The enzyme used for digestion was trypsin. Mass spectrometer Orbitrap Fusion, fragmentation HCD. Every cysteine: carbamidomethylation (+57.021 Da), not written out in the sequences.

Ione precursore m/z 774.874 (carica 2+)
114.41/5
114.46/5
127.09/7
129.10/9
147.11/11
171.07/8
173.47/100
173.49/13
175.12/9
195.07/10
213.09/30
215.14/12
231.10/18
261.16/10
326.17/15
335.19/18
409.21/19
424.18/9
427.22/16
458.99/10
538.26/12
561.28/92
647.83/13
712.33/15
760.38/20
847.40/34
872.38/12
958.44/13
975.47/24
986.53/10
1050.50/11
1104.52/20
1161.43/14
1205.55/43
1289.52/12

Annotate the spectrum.
mz,ion
561.28,y5
1205.55,y11
847.40,y8
213.09,b2-H2O
975.47,y9
1104.52,y10
760.38,y7
231.10,b2
335.19,y3
427.22,b4-H2O
326.17,b3-H2O
958.44,y9-NH3
215.14,internal TI
147.11,y1
129.10,y1-H2O

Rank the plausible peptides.
ETITEQSAQPETSK [firm]

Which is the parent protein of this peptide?
P21-activated protein kinase-interacting protein 1-like (H4Q32_019958, A0ABQ8LDM3), residues 282 to 295.